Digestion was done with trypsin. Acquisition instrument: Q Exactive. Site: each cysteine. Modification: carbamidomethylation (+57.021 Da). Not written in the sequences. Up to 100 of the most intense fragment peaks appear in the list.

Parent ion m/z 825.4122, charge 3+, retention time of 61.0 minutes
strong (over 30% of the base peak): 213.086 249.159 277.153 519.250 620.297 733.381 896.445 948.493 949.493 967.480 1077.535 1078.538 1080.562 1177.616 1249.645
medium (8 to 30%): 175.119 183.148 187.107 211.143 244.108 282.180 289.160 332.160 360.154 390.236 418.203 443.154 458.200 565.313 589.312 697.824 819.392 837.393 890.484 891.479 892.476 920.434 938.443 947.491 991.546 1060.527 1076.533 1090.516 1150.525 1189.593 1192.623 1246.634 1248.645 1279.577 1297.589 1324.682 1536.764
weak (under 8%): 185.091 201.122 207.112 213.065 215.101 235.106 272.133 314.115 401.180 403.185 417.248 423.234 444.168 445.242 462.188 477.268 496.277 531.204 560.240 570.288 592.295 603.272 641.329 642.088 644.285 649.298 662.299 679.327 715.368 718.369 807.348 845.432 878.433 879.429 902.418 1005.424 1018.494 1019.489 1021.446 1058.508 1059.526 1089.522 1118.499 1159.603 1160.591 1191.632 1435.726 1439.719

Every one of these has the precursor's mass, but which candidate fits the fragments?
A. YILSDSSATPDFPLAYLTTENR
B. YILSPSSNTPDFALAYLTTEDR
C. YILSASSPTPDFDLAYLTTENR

Candidate A: YILSDSSATPDFPLAYLTTENR. Matched b and y fragment ions: 23 for A, 5 for B and 13 for C.

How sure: 0.99
Matched peaks:
m/z 175.119: y1 +R
m/z 289.160: y2 +N
m/z 418.203: y3 +E
m/z 519.250: y4 +T
m/z 620.297: y5 +T
m/z 733.381: y6 +L
m/z 896.445: y7 +Y
m/z 967.480: y8 +A
m/z 1080.562: y9 +L
m/z 1177.616: y10 +P
m/z 589.312: y10^2+
m/z 1324.682: y11 +F
m/z 1439.719: y12 +D
m/z 1536.764: y13 +P
m/z 277.153: b2 +YI
m/z 390.236: b3 +L
m/z 477.268: b4 +S
m/z 592.295: b5 +D
m/z 679.327: b6 +S
m/z 837.393: b8 +SA
m/z 938.443: b9 +T
m/z 1150.525: b11 +PD
m/z 1297.589: b12 +F
m/z 272.133: y2-NH3
m/z 401.180: y3-NH3
m/z 603.272: y5-NH3
m/z 715.368: y6-H2O
m/z 878.433: y7-H2O
m/z 1159.603: y10-H2O
m/z 1160.591: y10-NH3
m/z 1090.516: y20-H2O^2+
m/z 920.434: b9-H2O
m/z 1279.577: b12-H2O
m/z 249.159: a2
m/z 183.148: internal-PL-CO
m/z 185.091: internal-PD-CO
m/z 201.122: internal-LS
m/z 207.112: internal-AY-CO
m/z 211.143: internal-PL
m/z 213.086: internal-PD
m/z 235.106: internal-AY
m/z 282.180: internal-PLA
m/z 360.154: internal-PDF
m/z 445.242: internal-PLAY
m/z 570.288: internal-PDFPL
m/z 641.329: internal-PDFPLA
m/z 879.429: y7-H2O iso1
Probably co-isolated: DVWGIEGPIDAAFTR (2+, m/z 823.91): b2 215.101, y3 423.234, b4 458.200, y9 947.491, y10 1076.533, y12 1246.634